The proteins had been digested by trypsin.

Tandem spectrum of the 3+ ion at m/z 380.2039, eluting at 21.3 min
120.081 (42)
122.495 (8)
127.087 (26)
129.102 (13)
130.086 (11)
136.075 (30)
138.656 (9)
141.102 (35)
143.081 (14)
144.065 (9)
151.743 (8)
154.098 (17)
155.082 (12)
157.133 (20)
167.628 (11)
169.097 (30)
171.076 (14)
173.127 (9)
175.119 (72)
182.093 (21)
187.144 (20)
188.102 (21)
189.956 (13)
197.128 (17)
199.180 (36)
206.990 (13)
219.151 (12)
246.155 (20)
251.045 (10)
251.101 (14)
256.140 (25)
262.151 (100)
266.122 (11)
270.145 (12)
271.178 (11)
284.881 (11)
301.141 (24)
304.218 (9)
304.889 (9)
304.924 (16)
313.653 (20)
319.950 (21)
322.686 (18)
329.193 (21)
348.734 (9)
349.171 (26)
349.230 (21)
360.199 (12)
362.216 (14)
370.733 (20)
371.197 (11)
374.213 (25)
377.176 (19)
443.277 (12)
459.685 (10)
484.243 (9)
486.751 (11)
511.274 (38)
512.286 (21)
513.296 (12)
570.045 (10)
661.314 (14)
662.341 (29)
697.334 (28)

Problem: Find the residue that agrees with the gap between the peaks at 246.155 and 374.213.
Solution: The separation is 128.058, consistent with glutamine (Q) at residue mass 128.059.

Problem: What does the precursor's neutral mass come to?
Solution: Take the m/z, subtract 1.00728, multiply what remains by 3, and you get 1137.590 Da.

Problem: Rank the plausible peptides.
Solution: NTLIADHQAR (prob. 0.99)

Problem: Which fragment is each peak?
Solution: 175.12 y1+, 188.10 a2+, 246.16 y2+, 256.14 y4++, 313.65 y5++, 349.17 y6++, 374.21 y3+, 511.27 y4+, 513.30 b5+, 697.33 y6+